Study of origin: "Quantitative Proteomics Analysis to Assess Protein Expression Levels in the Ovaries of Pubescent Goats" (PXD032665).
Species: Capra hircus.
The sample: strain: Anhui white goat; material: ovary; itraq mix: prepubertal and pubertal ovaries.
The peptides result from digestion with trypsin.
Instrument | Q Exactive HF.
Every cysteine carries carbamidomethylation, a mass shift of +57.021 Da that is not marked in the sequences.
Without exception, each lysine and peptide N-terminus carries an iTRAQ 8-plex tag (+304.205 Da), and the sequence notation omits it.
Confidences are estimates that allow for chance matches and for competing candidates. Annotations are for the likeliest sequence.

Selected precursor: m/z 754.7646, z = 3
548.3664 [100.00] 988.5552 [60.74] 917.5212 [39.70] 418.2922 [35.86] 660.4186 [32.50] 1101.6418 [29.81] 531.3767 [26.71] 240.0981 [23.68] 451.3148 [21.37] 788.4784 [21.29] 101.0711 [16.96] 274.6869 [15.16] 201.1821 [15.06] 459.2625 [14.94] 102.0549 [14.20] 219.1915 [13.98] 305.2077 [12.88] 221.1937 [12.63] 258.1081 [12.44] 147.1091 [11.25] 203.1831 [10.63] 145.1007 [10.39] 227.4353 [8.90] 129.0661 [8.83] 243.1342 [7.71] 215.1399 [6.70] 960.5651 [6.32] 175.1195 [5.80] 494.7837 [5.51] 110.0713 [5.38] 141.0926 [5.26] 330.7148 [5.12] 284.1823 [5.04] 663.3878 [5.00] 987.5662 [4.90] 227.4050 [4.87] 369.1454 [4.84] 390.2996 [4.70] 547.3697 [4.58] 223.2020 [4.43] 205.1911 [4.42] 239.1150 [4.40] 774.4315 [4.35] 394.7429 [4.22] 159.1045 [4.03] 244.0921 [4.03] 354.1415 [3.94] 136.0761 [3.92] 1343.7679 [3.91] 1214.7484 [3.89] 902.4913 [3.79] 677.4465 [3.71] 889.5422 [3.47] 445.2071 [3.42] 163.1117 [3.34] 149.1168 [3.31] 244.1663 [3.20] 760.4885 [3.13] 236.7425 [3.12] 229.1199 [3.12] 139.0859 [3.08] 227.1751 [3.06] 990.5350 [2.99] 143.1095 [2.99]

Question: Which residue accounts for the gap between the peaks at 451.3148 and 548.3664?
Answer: Gap 97.0516: proline (P), residue mass 97.0528.

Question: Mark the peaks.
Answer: y1 451.3148, y2 548.3664, y2^2+ 274.6869, y3 663.3878, b1 418.2922, b2 531.3767, b3 660.4186, b4 788.4784, b5 917.5212, b6 988.5552, b7 1101.6418, b9 1343.7679, y4-17 774.4315, y5-17 902.4913, a1 390.2996, a6 960.5651, int(LL) 227.1751, int(EQ-18) 240.0981, int(LE) 243.1342, int(QD) 244.0921, int(EQ) 258.1081, imm Q 101.0711, imm E 102.0549, intact tag 305.2077

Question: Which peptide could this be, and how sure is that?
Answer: LLEQEALLEQQDPK
Estimated probability: 99%